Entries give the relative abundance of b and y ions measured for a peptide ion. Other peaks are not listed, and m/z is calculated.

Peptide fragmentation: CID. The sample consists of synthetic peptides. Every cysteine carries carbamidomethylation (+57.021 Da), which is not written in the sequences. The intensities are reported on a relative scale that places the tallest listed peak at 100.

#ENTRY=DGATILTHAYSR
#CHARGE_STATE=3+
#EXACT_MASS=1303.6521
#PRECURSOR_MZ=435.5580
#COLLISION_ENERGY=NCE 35
M/Z       Rel. Int. Ion
131.579   1         y2++
173.056   12        b2
175.119   1         y1
213.111   1         y3++
244.093   14        b3
262.151   1         y2
317.159   4         y5++
345.140   9         b4
367.683   12        y6++
405.211   1         b8++
424.225   100       y7++
425.214   19        y3
458.225   2         b5
480.767   47        y8++
496.251   3         y4
522.261   2         b10++
531.291   60        y9++
566.809   24        y10++
571.309   2         b6
595.320   46        y11++
633.310   1         y5
672.356   1         b7
734.358   1         y6
847.442   1         y7
880.452   1         b9

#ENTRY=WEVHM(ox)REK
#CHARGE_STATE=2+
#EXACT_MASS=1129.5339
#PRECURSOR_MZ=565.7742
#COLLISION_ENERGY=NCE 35
M/Z       Rel. Int. Ion
276.155   7         y2
290.150   4         y4++
316.129   52        b2
350.150   6         b5++
358.679   7         y5++
408.213   100       y6++
415.198   15        b3
428.200   8         b6++
432.257   20        y3
472.735   19        y7++
492.721   88        b7++
552.257   22        b4
579.292   24        y4
699.292   13        b5
716.351   47        y5
815.419   43        y6
855.393   8         b6
944.462   4         y7
984.436   33        b7

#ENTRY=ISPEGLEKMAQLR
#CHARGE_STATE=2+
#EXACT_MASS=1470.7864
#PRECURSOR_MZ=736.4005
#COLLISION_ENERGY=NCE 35
M/Z       Rel. Int. Ion
288.203   1         y2
298.176   1         b3
416.262   2         y3
427.219   1         b4
438.242   1         y7++
484.240   1         b5
487.299   6         y4
493.255   1         b9++
523.295   8         y9++
528.773   1         b10++
592.803   2         b11++
597.324   3         b6
618.339   8         y5
636.342   100       y11++
649.345   3         b12++
679.858   12        y12++
746.434   6         y6
854.462   1         b8
875.477   7         y7
985.502   3         b9
988.561   2         y8
1045.582  6         y9
1056.539  1         b10
1174.625  1         y10
1184.598  1         b11
1271.678  3         y11
1297.682  2         b12
1358.710  1         y12

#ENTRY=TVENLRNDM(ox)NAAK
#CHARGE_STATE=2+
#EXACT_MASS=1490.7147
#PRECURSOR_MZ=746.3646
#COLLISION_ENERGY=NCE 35
M/Z       Rel. Int. Ion
218.150   5         y2
289.187   5         y3
330.166   2         b3
333.150   2         y6++
357.201   2         b6++
403.230   6         y4
414.222   1         b7++
444.209   2         b4
468.222   2         y8++
524.764   2         y9++
545.253   3         b9++
550.265   58        y5
557.293   4         b5
581.785   40        y10++
602.275   10        b10++
637.793   38        b11++
646.307   31        y11++
665.292   13        y6
673.312   7         b12++
695.841   8         y12++
713.394   17        b6
779.335   9         y7
827.437   7         b7
935.436   5         y8
942.464   100       b8
1048.520  3         y9
1089.499  7         b9
1162.563  4         y10
1203.542  10        b10
1274.579  34        b11
1291.606  3         y11
1345.616  37        b12

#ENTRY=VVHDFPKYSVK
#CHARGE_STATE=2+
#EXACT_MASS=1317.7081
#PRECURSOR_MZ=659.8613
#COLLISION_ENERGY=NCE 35
M/Z       Rel. Int. Ion
199.144   1         b2
246.181   1         y2
333.213   2         y3
336.203   8         b3
412.227   1         b7++
434.750   1         y7++
451.230   8         b4
492.263   1         y8++
496.277   4         y4
537.274   1         b9++
560.793   100       y9++
586.809   4         b10++
598.298   10        b5
610.327   11        y10++
624.372   2         y5
695.351   1         b6
721.424   13        y6
823.446   2         b7
868.493   19        y7
983.520   19        y8
986.509   1         b8
1073.542  1         b9
1120.579  5         y9
1172.610  6         b10
1219.647  1         y10

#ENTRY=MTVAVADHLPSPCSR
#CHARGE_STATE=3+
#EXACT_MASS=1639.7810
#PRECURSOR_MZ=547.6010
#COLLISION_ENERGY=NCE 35
M/Z       Rel. Int. Ion
175.119   5         y1
233.095   19        b2
260.121   10        y4++
262.151   12        y2
303.637   2         y5++
332.164   6         b3
352.163   17        y6++
403.201   21        b4
408.705   6         y7++
413.200   11        b8++
422.182   2         y3
469.742   9         b9++
477.235   4         y8++
502.269   13        b5
518.268   19        b10++
519.234   44        y4
534.748   45        y9++
561.784   14        b11++
570.267   51        y10++
573.307   3         b6
606.266   17        y5
619.801   68        y11++
655.320   87        y12++
688.333   9         b7
690.326   16        b13++
703.319   44        y6
704.854   100       y13++
755.378   69        y14++
816.403   5         y7
825.392   8         b8
938.476   6         b9
953.462   1         y8
1068.489  1         y9
1122.561  1         b11
1139.526  1         y10